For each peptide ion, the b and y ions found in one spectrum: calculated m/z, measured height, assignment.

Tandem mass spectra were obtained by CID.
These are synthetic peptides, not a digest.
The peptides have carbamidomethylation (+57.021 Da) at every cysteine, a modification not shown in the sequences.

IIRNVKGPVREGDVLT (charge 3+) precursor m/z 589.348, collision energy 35
{227.175, 0.01} b2
{233.150, 0.01} y2
{249.163, 0.01} b4++
{332.218, 0.01} y3
{362.745, 0.02} b6++
{383.277, 0.01} b3
{391.256, 0.01} b7++
{395.209, 0.01} y7++
{439.782, 0.01} b8++
{444.743, 0.01} y8++
{489.316, 0.01} b9++
{493.269, 0.01} y9++
{497.319, 0.01} b4
{504.266, 0.01} y5
{521.780, 0.01} y10++
{567.367, 0.02} b10++
{596.388, 0.02} b5
{631.888, 0.01} b11++
{633.309, 0.01} y6
{635.362, 0.01} y12++
{660.399, 0.01} b12++
{692.383, 0.01} y13++
{717.912, 0.21} b13++
{724.483, 0.06} b6
{767.447, 0.80} b14++
{770.434, 0.01} y14++
{781.504, 0.01} b7
{789.410, 0.01} y7
{823.989, 1.00} b15++
{878.557, 0.01} b8
{888.479, 0.01} y8
{977.625, 0.01} b9
{985.531, 0.01} y9
{1042.553, 0.03} y10

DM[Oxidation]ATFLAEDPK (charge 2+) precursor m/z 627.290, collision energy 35
{244.166, 0.50} y2
{263.070, 0.37} b2
{280.140, 0.01} y5++
{334.107, 0.23} b3
{336.682, 0.01} y6++
{359.193, 0.28} y3
{410.216, 0.01} y7++
{435.154, 0.34} b4
{460.740, 0.01} y8++
{488.235, 0.32} y4
{559.272, 0.79} y5
{569.776, 0.07} y10++
{582.223, 0.09} b5
{672.356, 0.60} y6
{695.307, 0.37} b6
{766.344, 0.21} b7
{819.425, 0.87} y7
{895.387, 0.30} b8
{920.472, 0.66} y8
{991.509, 1.00} y9
{1010.414, 0.45} b9
{1107.466, 0.01} b10

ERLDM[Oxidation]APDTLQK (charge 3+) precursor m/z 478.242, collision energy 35
{138.089, 0.01} y2++
{147.113, 0.08} y1
{200.121, 0.03} b3++
{245.155, 0.02} y4++
{275.171, 0.02} y2
{286.151, 0.01} b2
{331.152, 0.10} b5++
{351.195, 1.00} y6++
{366.671, 0.54} b6++
{386.714, 0.13} y7++
{388.255, 0.07} y3
{399.235, 0.03} b3
{415.197, 0.07} b7++
{460.231, 0.28} y8++
{472.711, 0.28} b8++
{489.303, 0.05} y4
{514.262, 0.05} b4
{517.745, 0.02} y9++
{523.235, 0.05} b9++
{574.287, 0.05} y10++
{604.330, 0.09} y5
{643.806, 0.23} b11++
{652.337, 0.04} y11++
{661.297, 0.19} b5
{701.383, 0.59} y6
{732.334, 0.21} b6
{772.420, 0.07} y7
{829.387, 0.01} b7
{944.414, 0.01} b8

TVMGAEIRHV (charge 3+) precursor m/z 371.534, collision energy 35
{118.086, 0.01} y1
{128.076, 0.01} y2++
{201.123, 0.11} b2
{206.127, 0.01} y3++
{255.145, 0.01} y2
{262.669, 0.02} y4++
{327.190, 0.01} y5++
{332.164, 0.01} b3
{362.709, 0.02} y6++
{389.185, 0.01} b4
{391.219, 0.04} y7++
{411.246, 0.01} y3
{456.740, 1.00} y8++
{460.222, 0.01} b5
{498.258, 0.01} b9++
{506.274, 0.02} y9++
{524.330, 0.01} y4
{589.265, 0.01} b6
{653.373, 0.01} y5
{702.349, 0.01} b7
{724.410, 0.01} y6
{781.432, 0.01} y7
{858.450, 0.01} b8

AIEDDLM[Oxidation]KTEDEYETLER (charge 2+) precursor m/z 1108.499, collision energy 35
{417.246, 0.06} y3
{429.198, 0.02} b4
{517.247, 0.01} b9++
{518.293, 0.20} y4
{544.225, 0.11} b5
{592.259, 0.01} y9++
{639.282, 0.04} b11++
{647.336, 0.13} y5
{657.309, 0.12} b6
{703.803, 0.01} b12++
{706.831, 0.04} y11++
{780.348, 0.06} y12++
{785.335, 0.08} b13++
{804.344, 0.15} b7
{810.399, 0.31} y6
{836.890, 0.20} y13++
{894.404, 0.41} y14++
{900.380, 0.01} b15++
{932.439, 0.10} b8
{939.442, 0.85} y7
{951.917, 0.33} y15++
{956.922, 0.01} b16++
{1016.439, 0.25} y16++
{1021.443, 0.03} b17++
{1033.487, 0.20} b9
{1054.469, 0.42} y8
{1162.530, 0.07} b10
{1183.511, 0.39} y9
{1277.557, 0.37} b11
{1284.559, 1.00} y10
{1406.599, 0.06} b12
{1412.654, 0.44} y11
{1559.689, 0.14} y12
{1569.662, 0.03} b13
{1672.773, 0.08} y13
{1698.705, 0.06} b14
{1787.800, 0.01} y14
{1799.753, 0.02} b15
{1902.827, 0.01} y15
{1912.837, 0.01} b16